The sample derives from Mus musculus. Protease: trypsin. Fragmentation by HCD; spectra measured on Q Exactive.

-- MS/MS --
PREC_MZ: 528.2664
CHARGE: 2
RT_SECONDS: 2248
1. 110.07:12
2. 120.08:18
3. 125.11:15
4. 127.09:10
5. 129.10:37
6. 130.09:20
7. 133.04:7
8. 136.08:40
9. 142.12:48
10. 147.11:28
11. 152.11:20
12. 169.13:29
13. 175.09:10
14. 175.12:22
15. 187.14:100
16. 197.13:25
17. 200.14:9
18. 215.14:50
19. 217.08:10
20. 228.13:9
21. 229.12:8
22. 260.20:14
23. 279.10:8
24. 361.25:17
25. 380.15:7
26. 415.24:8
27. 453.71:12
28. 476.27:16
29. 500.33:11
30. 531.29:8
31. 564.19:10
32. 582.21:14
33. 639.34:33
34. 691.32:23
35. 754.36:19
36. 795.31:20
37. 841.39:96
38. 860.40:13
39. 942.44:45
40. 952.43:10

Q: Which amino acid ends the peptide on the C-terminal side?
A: Lysine, written K.

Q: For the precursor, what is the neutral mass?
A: 1054.518 Da, from (m/z − 1.00728) × 2.

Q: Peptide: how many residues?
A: It contains 9 residues.

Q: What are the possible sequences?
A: LTSDYDTLK
Conf.: firm, 99%
Next best: none

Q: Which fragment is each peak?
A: [(147.11, "y1"), (260.20, "y2"), (361.25, "y3"), (476.27, "y4"), (639.34, "y5"), (754.36, "y6"), (841.39, "y7"), (942.44, "y8"), (215.14, "b2"), (129.10, "y1-H2O"), (130.09, "y1-NH3"), (197.13, "b2-H2O"), (187.14, "a2"), (217.08, "internal-DT"), (279.10, "internal-DY"), (380.15, "internal-YDT"), (136.08, "immonium Y")]

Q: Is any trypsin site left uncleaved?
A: Missed sites: 0.

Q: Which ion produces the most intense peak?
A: m/z 187.14 represents a2, namely the first 2 residues (LT), charge 1+, minus CO.

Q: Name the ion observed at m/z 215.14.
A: m/z 215.14 is b2: the first 2 residues (LT), charge 1+.